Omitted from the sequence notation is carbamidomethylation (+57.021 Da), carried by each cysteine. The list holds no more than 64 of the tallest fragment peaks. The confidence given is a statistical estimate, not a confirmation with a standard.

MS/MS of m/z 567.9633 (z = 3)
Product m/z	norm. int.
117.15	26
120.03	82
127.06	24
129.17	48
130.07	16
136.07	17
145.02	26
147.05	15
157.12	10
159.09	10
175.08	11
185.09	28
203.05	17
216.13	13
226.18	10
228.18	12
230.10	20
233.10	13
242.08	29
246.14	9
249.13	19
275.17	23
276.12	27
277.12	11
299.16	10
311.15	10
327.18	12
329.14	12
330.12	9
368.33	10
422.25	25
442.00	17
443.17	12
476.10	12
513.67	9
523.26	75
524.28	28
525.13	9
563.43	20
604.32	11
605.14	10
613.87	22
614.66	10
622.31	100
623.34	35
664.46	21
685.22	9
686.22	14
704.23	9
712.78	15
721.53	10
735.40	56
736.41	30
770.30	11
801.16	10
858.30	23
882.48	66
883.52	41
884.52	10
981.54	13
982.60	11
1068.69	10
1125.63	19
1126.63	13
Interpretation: GSDN[+0.9840]TTGSVFIVTFKK
Probability: 90%
Close rivals: GSDNTTGSVFIVTFKK as its M+1 isotope (confidence 10%)
The 1 Da shift has two readings: isotope or deamidation.
Modifications: deamidation on N4
Chemical formula: C76H120N18O26
Calculated mass: 1700.8621 Da
Share of listed intensity explained: 57%
Bond coverage: 13 of 15
Precursor neutral mass: 1700.868 Da
Interpreted peaks, taking the likeliest candidate: 622.31 is y5 | 120.03 is imm(F) | 523.26 is y4 | 882.48 is y7 | 735.40 is y6 | 883.52 is y7 isotope | 623.34 is y5 isotope | 736.41 is y6 isotope | 242.08 is b3-18 | 524.28 is y4 isotope | 145.02 is b2 | 422.25 is y3 | 275.17 is y2 | 613.87 is y11^2 | 664.46 is y12^2 | 563.43 is y10^2 | 1125.63 is y10 | 147.05 is y1 | 981.54 is y8 | 1126.63 is y10 isotope | 476.10 is b5 | 604.32 is y5-18 | 1068.69 is y9 | 368.33 is y6^2

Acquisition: Species of origin: Plasmodium berghei anka. The sample: strain: ANKA. Expect fragment mass errors of up to 0.5 m/z.